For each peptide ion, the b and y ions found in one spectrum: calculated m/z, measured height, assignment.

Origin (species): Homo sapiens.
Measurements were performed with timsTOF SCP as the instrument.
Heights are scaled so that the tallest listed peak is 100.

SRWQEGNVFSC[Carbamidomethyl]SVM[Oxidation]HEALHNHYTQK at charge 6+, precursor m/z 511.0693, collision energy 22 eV
{244.140, 19} = b2, {429.696, 87} = b7^2, {479.230, 54} = b8^2, {539.282, 72} = y4,
{552.765, 62} = b9^2, {558.278, 72} = b4, {620.807, 100} = y10^2, {855.904, 43} = y14^2,
{935.920, 18} = y15^2, {957.454, 41} = b8, {1040.527, 39} = y8

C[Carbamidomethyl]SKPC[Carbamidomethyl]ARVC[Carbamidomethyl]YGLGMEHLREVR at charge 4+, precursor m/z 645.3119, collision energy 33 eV
{248.070, 65} = b2, {274.187, 42} = y2, {336.711, 55} = y5^2, {405.241, 83} = y6^2,
{430.697, 61} = b7^2, {473.218, 47} = b4, {560.246, 57} = b9^2, {563.793, 43} = y9^2,
{648.846, 54} = y11^2, {670.289, 63} = b11^2, {672.415, 48} = y5, {730.377, 70} = y12^2,
{859.927, 100} = y14^2

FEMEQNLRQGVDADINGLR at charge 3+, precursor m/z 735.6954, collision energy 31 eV
{277.118, 100} = b2, {345.224, 6} = y3, {408.159, 18} = b3, {437.225, 42} = y8^2,
{459.267, 34} = y4, {537.201, 19} = b4, {572.352, 12} = y5, {657.350, 18} = y12^2,
{687.378, 36} = y6, {713.892, 41} = y13^2, {724.335, 35} = b12^2, {758.416, 32} = y7,
{759.854, 48} = b13^2, {834.942, 31} = y15^2, {873.442, 12} = y8, {899.464, 37} = y16^2,
{930.931, 38} = b16^2, {1157.591, 13} = y11, {1176.547, 15} = b9